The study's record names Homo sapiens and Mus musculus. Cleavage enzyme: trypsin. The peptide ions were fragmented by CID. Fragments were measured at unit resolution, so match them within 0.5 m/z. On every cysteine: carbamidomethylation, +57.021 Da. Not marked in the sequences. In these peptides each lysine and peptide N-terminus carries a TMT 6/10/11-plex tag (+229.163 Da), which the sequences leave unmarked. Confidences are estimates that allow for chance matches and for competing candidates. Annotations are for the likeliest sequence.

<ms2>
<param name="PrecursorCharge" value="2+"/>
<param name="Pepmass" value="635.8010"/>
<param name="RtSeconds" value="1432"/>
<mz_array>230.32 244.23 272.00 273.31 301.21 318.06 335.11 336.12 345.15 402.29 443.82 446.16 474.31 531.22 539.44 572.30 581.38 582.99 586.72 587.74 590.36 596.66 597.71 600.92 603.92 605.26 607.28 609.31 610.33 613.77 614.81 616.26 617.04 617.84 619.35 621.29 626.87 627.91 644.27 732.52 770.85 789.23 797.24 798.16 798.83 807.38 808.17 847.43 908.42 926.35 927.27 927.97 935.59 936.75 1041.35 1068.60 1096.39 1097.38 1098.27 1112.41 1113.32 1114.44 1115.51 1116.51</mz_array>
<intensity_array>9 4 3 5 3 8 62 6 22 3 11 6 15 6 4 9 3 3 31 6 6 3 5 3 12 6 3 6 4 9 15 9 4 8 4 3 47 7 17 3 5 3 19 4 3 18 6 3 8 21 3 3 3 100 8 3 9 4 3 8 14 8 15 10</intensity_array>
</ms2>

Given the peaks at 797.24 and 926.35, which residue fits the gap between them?
The peaks are 129.11 apart, matching glutamate (E) with residue mass 129.04.

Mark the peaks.
335.11 y2 +CR; 797.24 y6; 926.35 y7 +E; 345.15 b1 +D; 474.31 b2 +E; 531.22 b3 +G; 644.27 b4 +L; 807.38 b5 +Y; 1096.39 b7 +EC; 318.06 y2-NH3; 616.26 a4; 626.87 parent-H2O²⁺; 798.16 y6 iso1; 927.27 y7 iso1; 1097.38 b7 iso1

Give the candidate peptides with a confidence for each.
- DEGLYECR (very high)

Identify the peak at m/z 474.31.
The ion b2 accounts for m/z 474.31: the first 2 residues (DE), charge 1+.

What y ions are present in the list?
y2, y6 and y7.